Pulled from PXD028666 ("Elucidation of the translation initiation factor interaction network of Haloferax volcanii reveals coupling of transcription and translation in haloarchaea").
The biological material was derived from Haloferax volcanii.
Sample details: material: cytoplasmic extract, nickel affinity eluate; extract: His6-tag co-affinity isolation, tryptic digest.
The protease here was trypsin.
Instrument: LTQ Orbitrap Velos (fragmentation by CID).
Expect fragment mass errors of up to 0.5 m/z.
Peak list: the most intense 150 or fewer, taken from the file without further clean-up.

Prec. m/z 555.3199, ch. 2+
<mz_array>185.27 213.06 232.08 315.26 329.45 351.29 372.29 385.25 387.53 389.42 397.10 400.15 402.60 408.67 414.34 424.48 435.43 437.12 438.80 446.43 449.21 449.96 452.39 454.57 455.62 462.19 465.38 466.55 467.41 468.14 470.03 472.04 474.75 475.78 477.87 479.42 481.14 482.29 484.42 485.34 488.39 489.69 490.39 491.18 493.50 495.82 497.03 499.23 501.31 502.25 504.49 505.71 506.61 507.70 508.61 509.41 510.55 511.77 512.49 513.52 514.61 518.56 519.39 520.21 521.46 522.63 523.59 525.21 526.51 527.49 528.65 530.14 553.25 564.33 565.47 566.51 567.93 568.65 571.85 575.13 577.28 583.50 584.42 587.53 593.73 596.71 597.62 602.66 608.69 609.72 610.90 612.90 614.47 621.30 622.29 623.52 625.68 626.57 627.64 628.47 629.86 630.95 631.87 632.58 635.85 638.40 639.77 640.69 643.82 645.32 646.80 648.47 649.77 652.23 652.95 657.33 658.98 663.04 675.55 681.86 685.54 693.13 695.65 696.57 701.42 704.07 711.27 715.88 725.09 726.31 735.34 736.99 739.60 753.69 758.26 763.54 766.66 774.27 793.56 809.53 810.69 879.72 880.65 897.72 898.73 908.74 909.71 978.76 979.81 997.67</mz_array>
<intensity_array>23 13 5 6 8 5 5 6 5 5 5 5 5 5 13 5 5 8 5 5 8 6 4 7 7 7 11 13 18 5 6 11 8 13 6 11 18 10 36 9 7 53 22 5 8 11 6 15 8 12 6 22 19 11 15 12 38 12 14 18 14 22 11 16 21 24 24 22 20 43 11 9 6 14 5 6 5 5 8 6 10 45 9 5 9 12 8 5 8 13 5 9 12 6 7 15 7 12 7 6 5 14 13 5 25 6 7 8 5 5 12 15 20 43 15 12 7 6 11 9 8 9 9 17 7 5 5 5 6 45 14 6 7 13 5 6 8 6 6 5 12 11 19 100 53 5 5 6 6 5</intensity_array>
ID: IVSNLVHQSL, 0.99
Modifications: none
Calculated monoisotopic mass: 1108.6241 Da
Mass error: +1.1 ppm
Cleavages seen: 6 of 9
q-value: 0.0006
Observed mass: 1108.625 Da
Order not fixed by the main ion series: I1-V2, Q8-L10
Marked peaks:
ion	m/z
y4	484.42
y5 +V	583.50
y6 +L	696.57
y7 +N	810.69
y8 +S	897.72
b4	414.34
b5 +L	527.49
b6 +V	626.57
b7 +H	763.54
y4-NH3	467.41
y7-NH3	793.56
a2	185.27
y4 iso1	485.34
b5 iso1	528.65
y5 iso1	584.42
y8 iso1	898.73